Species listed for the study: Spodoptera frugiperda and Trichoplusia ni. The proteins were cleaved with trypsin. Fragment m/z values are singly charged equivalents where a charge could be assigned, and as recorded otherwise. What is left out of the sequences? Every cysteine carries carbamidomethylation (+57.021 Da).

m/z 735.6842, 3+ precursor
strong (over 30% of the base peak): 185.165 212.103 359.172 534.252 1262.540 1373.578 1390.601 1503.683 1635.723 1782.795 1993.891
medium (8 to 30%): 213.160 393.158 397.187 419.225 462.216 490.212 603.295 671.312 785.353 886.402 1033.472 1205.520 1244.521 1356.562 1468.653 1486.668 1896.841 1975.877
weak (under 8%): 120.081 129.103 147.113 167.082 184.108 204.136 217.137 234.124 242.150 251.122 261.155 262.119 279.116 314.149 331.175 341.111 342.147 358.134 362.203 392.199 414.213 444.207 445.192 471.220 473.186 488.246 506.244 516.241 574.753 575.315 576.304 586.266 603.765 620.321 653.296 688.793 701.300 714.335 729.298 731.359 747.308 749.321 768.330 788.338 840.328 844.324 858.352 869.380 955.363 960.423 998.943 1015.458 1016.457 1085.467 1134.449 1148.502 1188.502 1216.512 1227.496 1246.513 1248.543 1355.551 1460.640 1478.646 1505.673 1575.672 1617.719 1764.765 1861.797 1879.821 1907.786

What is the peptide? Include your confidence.
#1 VIPNFMLQGGDFTNHN[+0.9840]GTGGK, 0.99

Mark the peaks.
{"F immonium": 120.081, "y1-H2O": 129.103, "y1": 147.113, "int(PN-CO)": 184.108, "a2": 185.165, "y2": 204.136, "int(PN)": 212.103, "b2": 213.160, "int(NF-CO)": 234.124, "int(LQ)": 242.150, "int(FM-CO)": 251.122, "y3": 261.155, "int(NF)": 262.119, "int(FM)": 279.116, "int(QGGD)": 358.134, "int(PNF)": 359.172, "y4": 362.203, "int(FML)": 392.199, "int(NFM)": 393.158, "y5": 419.225, "int(PNFM)": 490.212, "int(NFML)": 506.244, "y6-H2O": 516.241, "y6": 534.252, "y11++": 574.753, "int(PNFML)": 603.295, "y7-H2O": 653.296, "y7": 671.312, "int(PNFMLQ)": 731.359, "y8-NH3": 768.330, "y8": 785.353, "y9-NH3": 869.380, "y9": 886.402, "y10-H2O": 1015.458, "y10": 1033.472, "y11": 1148.502, "y12-NH3": 1188.502, "y12": 1205.520, "y13-H2O": 1244.521, "y13": 1262.540, "y14-NH3": 1373.578, "y14": 1390.601, "y15-NH3": 1486.668, "y15": 1503.683, "y17-NH3": 1764.765, "y19-NH3": 1975.877}

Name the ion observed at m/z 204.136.
The signal at m/z 204.136 is annotated y2: the last 2 residues (GK), charge 1+.

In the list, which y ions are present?
y1, y2, y3, y4, y5, y6, y7, y8, y9, y10, y11, y12, y13, y14 and y15.

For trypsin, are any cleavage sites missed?
It has none.